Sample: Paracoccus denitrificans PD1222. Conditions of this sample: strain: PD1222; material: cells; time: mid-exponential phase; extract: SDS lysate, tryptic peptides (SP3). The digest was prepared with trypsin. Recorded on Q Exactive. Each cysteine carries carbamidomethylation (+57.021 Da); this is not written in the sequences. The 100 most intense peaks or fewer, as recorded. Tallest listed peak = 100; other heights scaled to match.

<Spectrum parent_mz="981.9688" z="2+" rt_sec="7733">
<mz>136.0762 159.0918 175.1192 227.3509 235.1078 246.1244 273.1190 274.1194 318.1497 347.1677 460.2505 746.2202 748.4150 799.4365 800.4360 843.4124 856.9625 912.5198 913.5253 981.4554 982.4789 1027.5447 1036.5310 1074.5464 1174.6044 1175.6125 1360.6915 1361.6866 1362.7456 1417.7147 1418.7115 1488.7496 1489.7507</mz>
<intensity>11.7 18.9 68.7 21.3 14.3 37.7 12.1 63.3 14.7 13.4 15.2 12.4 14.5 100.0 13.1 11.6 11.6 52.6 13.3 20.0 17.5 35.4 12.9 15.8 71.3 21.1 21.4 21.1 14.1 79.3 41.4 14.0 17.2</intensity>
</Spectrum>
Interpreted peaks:
| m/z | ion |
|---|---|
| 175.1192 | y1 +R |
| 347.1677 | y3 +GD |
| 460.2505 | y4 +L |
| 799.4365 | y7 +PIE |
| 912.5198 | y8 +L |
| 1027.5447 | y9 +D |
| 1174.6044 | y10 +F |
| 1360.6915 | y11 +W |
| 1417.7147 | y12 +G |
| 1488.7496 | y13 +A |
| 274.1194 | b2 +SW |
| 273.1190 | y2-NH3 |
| 246.1244 | a2 |
| 159.0918 | imm(W) |
| 800.4360 | y7 isotope |
| 913.5253 | y8 isotope |
| 1175.6125 | y10 isotope |
| 1361.6866 | y11 isotope |
| 1418.7115 | y12 isotope |
| 1489.7507 | y13 isotope |
Leading candidate: SWNSAGWFDLPIELGDR [very strong, 99%]
Modifications: none
Elemental formula: C90H127N23O27
Calculated monoisotopic mass: 1961.9272 Da
Cleavages seen: 11 of 16
Protein: Kynureninase (kynU, A1B5B3)
Species: Paracoccus denitrificans
Order not fixed by the main ion series: S1-W2, N3-S4, P11-E13, G15-D16